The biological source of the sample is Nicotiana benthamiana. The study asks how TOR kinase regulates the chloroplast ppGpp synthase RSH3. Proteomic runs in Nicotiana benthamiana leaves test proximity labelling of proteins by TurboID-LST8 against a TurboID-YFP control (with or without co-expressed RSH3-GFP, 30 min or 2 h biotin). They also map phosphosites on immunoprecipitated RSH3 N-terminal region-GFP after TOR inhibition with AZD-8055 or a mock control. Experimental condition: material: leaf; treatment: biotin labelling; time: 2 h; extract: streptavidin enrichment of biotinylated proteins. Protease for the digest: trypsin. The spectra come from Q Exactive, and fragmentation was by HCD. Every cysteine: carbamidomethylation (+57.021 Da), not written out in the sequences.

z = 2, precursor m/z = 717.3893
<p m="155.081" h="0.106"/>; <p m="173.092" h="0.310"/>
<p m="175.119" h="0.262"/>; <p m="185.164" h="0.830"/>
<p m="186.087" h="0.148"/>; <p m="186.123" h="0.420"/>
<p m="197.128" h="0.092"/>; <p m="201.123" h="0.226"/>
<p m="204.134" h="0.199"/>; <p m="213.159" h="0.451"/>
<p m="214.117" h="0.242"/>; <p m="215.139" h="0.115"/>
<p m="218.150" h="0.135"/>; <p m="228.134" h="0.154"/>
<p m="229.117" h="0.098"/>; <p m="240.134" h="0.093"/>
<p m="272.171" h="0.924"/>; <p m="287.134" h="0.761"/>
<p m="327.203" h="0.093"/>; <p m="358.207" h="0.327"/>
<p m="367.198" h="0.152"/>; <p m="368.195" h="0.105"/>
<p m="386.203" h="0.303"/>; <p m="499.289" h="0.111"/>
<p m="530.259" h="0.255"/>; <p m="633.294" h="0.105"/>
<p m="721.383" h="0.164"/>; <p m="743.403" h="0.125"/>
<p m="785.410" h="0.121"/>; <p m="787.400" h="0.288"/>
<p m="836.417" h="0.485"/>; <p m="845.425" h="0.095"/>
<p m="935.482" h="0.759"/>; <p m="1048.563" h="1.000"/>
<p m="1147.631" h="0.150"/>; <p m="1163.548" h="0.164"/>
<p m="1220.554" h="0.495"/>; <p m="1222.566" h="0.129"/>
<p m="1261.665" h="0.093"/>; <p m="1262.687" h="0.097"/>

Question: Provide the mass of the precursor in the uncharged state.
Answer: Applying (m/z − 1.00728) × 2 yields 1432.764 Da.

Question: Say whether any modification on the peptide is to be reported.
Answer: No reportable modification.

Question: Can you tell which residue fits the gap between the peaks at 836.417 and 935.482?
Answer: Measured gap 99.065 versus residue mass 99.068: a match to valine (V).

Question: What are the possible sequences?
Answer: TANVLVDENFIAK, strong

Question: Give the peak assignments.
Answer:
1048.563 y9
185.164 internal VL-CO
287.134 b3
935.482 y8
836.417 y7
213.159 internal VL
186.123 internal NV-CO
358.207 a4
173.092 b2
386.203 b4
214.117 internal NV
201.123 y2-NH3
721.383 y6
1147.631 y10
186.087 internal AN
218.150 y2
499.289 b5
155.081 b2-H2O
368.195 b4-H2O
327.203 internal NVL
1261.665 y11

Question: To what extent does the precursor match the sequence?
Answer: The calculated m/z equals 717.3854; accordingly, the error equals +5.5 ppm.